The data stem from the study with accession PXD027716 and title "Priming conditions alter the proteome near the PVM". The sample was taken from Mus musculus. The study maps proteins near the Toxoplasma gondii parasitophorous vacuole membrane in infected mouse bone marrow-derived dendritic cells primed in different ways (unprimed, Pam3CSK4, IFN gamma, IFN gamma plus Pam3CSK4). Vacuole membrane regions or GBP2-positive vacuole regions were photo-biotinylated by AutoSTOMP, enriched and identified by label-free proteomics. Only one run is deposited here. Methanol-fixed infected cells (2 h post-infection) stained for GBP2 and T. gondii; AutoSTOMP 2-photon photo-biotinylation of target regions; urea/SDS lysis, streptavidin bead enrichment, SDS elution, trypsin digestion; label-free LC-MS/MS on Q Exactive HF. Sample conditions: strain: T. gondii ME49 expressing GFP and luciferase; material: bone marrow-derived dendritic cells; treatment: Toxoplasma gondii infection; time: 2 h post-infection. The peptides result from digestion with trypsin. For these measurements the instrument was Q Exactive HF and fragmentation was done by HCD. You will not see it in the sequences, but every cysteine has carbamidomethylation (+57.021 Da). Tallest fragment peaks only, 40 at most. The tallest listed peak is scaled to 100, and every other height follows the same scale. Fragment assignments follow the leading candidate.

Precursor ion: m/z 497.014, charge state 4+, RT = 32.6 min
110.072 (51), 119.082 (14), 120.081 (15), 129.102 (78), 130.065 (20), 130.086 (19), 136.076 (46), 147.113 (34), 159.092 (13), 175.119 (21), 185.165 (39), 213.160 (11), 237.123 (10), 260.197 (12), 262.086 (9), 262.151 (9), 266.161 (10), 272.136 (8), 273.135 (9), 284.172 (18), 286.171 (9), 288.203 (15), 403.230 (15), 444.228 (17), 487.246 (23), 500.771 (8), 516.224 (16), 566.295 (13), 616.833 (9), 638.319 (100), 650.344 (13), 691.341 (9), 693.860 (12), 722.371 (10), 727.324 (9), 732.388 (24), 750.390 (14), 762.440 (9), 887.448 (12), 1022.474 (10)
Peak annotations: y1 +K 147.11, y2 +H 284.17, y6 750.39, y7 +H 887.45, y7^2 444.23, y8^2 +L 500.77, y11^2 +GEI 650.34, y12^2 +S 693.86, y13^2 +G 722.37, y1-H2O 129.10, y1-NH3 130.09, y2-H2O 266.16, imm. H 110.07, imm. W 159.09
First choice: IKNWGSGEILHDTLHHK
ID confidence: firm
Chemical formula: C89H137N27O25 | Bonds covered: 8 of 16 | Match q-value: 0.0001 | Order not fixed by the main ion series: I1-W4, G7-I9, D12-H15